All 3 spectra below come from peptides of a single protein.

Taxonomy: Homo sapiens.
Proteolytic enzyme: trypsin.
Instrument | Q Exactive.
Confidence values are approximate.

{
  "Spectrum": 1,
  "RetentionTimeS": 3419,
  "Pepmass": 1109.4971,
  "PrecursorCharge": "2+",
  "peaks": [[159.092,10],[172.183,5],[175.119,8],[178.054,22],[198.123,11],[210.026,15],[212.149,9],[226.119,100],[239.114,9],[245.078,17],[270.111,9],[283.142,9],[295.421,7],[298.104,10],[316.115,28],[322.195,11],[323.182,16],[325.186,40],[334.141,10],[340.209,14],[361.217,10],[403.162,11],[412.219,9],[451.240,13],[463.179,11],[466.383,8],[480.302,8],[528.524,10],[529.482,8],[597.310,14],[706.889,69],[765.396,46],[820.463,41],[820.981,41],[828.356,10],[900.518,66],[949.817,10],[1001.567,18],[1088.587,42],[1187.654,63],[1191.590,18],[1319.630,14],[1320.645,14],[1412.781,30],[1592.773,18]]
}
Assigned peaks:
159.09  imm W
212.15  y2
245.08  b2
298.10  b3-18
316.12  b3
322.20  y3-18
323.18  y3-17
334.14  int DAF
340.21  y3
403.16  int SWE
451.24  y4-17
463.18  b4
597.31  y5
765.40  y7
1319.63  y12
1592.77  y14
Possible peptides:
- EDAFYSWESSK[Label:13C(6)15N(2)]DPAEQQGK[Label:13C(6)15N(2)]: secure

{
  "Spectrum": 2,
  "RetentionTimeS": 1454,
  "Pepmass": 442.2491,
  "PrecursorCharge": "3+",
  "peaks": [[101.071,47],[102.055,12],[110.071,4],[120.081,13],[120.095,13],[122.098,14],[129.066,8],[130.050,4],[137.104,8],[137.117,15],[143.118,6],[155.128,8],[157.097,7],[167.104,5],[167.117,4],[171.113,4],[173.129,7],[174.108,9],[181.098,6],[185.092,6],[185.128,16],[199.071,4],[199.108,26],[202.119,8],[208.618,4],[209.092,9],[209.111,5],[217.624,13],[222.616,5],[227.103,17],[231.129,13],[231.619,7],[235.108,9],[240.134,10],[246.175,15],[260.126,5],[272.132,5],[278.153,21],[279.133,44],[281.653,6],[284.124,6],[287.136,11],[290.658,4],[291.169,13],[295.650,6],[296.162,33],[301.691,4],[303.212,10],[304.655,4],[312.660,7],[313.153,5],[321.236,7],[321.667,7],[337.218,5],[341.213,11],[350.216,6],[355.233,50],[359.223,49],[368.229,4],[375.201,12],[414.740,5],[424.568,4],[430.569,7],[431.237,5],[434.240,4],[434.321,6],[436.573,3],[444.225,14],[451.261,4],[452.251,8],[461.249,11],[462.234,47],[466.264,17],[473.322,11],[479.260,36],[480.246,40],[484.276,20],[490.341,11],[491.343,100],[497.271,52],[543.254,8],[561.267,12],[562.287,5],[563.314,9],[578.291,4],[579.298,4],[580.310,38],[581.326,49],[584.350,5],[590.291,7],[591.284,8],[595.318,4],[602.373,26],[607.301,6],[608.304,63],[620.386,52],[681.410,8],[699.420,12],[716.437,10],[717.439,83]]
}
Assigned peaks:
101.07  imm Q
102.06  a1
137.12  y1-18
143.12  int GL-28
155.13  y1
157.10  int PS-28
171.11  int GL
185.09  int PS
199.11  int PE-28
209.09  int PE-18
227.10  int PE
231.62  b4-18^2
246.18  y4^2
279.13  b2-17
284.12  int PEG
295.65  b5-18^2
296.16  b2
301.69  y5-18^2
304.66  b5^2
313.15  int PSQ
321.24  y2
350.22  y6-18^2
359.22  y6^2
375.20  b3-18
414.74  y7-17^2
434.32  y3
436.57  precursor-17^3
452.25  a4
462.23  b4-18
466.26  int EGLR[Label:13C(6)15N(4)]
479.26  int R[Label:13C(6)15N(4)]PSQ
480.25  b4
491.34  y4
580.31  a5
590.29  b5-18
602.37  y5-18
608.30  b5
620.39  y5
717.44  y6
Possible peptides:
- ER[Label:13C(6)15N(4)]PSQPEGLR[Label:13C(6)15N(4)]K[Label:13C(6)15N(2)]: secure

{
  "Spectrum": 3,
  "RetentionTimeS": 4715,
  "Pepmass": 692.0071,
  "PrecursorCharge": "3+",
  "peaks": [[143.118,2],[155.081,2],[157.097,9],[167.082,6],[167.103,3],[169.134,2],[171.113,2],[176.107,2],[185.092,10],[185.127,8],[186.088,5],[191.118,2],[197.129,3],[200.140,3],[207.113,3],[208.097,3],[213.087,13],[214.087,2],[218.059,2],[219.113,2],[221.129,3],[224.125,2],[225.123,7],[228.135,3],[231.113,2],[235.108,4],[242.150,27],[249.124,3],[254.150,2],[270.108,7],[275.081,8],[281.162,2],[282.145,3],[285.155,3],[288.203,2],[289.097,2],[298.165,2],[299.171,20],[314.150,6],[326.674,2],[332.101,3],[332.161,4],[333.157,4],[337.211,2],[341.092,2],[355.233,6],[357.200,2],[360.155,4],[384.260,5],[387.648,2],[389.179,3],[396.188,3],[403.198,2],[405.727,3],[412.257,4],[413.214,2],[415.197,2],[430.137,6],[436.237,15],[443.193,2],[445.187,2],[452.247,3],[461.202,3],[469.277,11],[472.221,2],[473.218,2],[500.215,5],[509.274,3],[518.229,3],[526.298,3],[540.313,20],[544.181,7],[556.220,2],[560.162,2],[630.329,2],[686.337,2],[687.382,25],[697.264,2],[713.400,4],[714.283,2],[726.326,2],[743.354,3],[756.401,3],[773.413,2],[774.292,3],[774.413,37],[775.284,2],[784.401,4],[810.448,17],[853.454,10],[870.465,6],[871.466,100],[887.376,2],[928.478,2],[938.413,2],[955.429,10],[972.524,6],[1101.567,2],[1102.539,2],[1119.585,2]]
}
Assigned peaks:
143.12  int GI-28
155.08  int GP
157.10  int PS-28
167.08  int PS-18
171.11  int GI
185.09  int PS
185.13  y1
186.09  int QG
191.12  int FA-28
200.14  int IN-28
207.11  int SF-28
213.09  int PD
218.06  int C[Carbamidomethyl]G
219.11  int FA
221.13  int FT-28
225.12  b2-17
228.14  int IN
231.11  int FT-18
235.11  int SF
242.15  b2
249.12  int FT
270.11  int GPD
275.08  int NC[Carbamidomethyl]
281.16  b3-18
282.15  b3-17
285.16  int GIN
299.17  b3
314.15  int PSF-18
332.10  int NC[Carbamidomethyl]G
332.16  int PSF
333.16  int FAN
355.23  y3
360.16  int PDF
384.26  a4
403.20  int PSFA
412.26  b4
413.21  int QGIN
430.14  int C[Carbamidomethyl]GPD
436.24  y8^2
445.19  int GINC[Carbamidomethyl]
452.25  y4-17
461.20  int PDFT
469.28  y4
509.27  b5-17
526.30  b5
540.31  y5
630.33  int PSFANL
687.38  y6
726.33  b7-17
743.35  b7
756.40  y7-18
774.41  y7
853.45  y8-18
871.47  y8
938.41  b9-17
955.43  b9
972.52  y9
1101.57  y10-18
1119.59  y10
Possible peptides:
- LQGINC[Carbamidomethyl]GPDFTPSFANLGR[Label:13C(6)15N(4)]: secure

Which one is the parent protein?
Eukaryotic translation initiation factor 4 gamma 1 (EIF4G1, Q04637).